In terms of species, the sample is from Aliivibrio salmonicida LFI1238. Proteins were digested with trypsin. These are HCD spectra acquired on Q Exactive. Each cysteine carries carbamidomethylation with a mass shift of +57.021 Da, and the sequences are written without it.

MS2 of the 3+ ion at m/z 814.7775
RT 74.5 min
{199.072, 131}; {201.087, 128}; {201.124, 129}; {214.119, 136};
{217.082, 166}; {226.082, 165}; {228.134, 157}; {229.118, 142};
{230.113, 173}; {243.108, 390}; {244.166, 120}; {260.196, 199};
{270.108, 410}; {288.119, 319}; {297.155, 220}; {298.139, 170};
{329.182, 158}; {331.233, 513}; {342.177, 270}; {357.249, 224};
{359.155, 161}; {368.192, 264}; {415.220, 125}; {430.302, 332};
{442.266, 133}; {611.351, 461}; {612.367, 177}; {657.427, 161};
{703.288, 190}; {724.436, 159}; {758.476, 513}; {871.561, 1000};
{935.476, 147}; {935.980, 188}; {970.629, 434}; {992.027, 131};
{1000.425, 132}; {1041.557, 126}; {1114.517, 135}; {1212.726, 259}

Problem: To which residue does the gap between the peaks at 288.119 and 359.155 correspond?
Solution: The gap comes to 71.036. The residue that fits is alanine (A), residue mass 71.037.

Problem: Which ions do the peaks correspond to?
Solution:
* 260.196 = y2 +IK
* 331.233 = y3 +A
* 430.302 = y4 +V
* 657.427 = y6 +QV
* 758.476 = y7 +T
* 871.561 = y8 +L
* 970.629 = y9 +V
* 1212.726 = y11 +NQ
* 288.119 = b3 +ASE
* 359.155 = b4 +A
* 703.288 = b7 +SEQ
* 270.108 = b3-H2O
* 1000.425 = b10-H2O
* 199.072 = internal SE-H2O
* 201.087 = internal EA
* 201.124 = internal SL
* 214.119 = internal VN
* 217.082 = internal SE
* 228.134 = internal QV
* 229.118 = internal ID
* 230.113 = internal TQ
* 243.108 = internal NQ
* 329.182 = internal TQV
* 342.177 = internal VNQ
* 415.220 = internal DSLV
* 442.266 = internal QVLT

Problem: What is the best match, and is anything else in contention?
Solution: ASEASEQIDSLVNQVLTQVVAIK
Confidence in the match: 99%